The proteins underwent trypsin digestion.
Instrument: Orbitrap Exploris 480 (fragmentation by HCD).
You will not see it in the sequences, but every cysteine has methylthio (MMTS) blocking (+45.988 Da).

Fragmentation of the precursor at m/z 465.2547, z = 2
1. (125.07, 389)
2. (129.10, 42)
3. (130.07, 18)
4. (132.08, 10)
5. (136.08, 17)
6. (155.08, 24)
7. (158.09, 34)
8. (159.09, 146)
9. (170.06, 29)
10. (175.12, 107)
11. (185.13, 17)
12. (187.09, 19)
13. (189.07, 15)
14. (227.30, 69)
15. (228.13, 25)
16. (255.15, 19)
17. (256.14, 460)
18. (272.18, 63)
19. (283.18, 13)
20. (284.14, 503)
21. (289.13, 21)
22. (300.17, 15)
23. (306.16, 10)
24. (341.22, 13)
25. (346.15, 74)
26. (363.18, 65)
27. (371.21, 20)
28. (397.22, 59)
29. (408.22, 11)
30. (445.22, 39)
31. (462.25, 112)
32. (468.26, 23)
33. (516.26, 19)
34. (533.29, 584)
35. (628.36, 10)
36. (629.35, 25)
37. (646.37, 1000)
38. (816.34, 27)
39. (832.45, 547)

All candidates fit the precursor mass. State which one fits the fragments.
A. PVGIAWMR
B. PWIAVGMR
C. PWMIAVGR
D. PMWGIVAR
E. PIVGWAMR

Select B (PWIAVGMR).

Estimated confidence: very strong, 99%
What each peak is: {"y1-17": 158.09, "immonium W": 159.09, "y1": 175.12, "internal IA": 185.13, "internal GM": 189.07, "internal AVG": 228.13, "a2": 256.14, "internal WI-28": 272.18, "b2": 284.14, "y2-17": 289.13, "internal WI": 300.17, "y2": 306.16, "internal IAVG": 341.22, "y3-17": 346.15, "y3": 363.18, "internal WIA": 371.21, "b3": 397.22, "y7-17^2+": 408.22, "y4-17": 445.22, "y4": 462.25, "b4": 468.26, "y5-17": 516.26, "y5": 533.29, "y6-17": 629.35, "y6": 646.37, "y7": 832.45}